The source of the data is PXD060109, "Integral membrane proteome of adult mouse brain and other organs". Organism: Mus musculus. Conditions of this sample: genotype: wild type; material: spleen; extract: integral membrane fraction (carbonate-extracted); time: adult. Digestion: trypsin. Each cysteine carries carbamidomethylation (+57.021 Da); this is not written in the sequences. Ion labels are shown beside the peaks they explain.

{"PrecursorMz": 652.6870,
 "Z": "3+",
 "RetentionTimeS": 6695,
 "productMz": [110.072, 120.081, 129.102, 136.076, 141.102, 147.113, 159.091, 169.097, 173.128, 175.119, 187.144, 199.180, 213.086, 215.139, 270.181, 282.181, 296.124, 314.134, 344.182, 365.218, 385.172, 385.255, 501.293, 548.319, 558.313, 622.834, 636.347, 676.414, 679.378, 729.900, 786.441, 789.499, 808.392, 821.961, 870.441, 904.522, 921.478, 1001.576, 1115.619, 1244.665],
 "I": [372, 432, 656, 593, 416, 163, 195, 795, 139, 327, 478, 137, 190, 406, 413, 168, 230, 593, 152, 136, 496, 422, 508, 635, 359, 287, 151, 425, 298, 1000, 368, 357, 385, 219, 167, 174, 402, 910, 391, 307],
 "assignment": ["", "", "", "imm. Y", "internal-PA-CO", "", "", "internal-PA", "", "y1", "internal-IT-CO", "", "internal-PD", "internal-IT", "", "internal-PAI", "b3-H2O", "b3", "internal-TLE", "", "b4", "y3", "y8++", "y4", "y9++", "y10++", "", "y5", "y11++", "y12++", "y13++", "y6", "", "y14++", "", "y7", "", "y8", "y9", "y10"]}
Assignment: (fo)-STPAITLENPDIKYPLR 75%; S(fo)TPAITLENPDIKYPLR 5%
Protein: NADH-cytochrome b5 reductase 3 (Cyb5r3, Q9DCN2)
Location: 30-46
Precursor neutral mass: 1955.039 Da